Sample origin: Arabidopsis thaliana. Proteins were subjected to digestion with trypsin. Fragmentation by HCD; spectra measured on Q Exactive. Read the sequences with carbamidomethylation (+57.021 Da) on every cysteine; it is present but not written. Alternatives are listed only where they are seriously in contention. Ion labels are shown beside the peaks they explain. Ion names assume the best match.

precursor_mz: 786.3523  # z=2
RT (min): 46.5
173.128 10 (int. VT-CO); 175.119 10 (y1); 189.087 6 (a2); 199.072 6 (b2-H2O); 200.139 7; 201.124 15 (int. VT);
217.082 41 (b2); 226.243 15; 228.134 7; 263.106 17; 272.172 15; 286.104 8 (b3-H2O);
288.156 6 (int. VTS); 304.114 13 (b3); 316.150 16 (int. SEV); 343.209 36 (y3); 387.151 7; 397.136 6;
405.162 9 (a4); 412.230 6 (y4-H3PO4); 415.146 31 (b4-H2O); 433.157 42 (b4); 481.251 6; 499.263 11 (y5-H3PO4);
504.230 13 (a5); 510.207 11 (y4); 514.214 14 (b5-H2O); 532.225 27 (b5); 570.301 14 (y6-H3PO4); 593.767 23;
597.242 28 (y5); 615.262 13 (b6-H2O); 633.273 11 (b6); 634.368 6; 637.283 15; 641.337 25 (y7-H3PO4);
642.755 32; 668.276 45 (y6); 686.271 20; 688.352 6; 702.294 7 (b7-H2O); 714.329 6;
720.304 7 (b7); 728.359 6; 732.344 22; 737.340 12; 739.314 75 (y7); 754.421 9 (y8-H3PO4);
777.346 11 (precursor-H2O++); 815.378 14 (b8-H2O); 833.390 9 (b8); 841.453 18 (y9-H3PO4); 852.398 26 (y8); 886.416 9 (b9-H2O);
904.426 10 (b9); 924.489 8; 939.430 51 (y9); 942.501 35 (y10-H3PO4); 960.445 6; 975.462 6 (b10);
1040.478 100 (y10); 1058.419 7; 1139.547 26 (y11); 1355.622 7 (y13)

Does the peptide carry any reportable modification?
Yes. Present: phosphorylation on S12.

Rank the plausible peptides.
TDSEVTSLAASS(ph)PAR (0.99)

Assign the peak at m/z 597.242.
m/z 597.242 is due to y5, that is, the last 5 residues (SSPAR), charge 1+.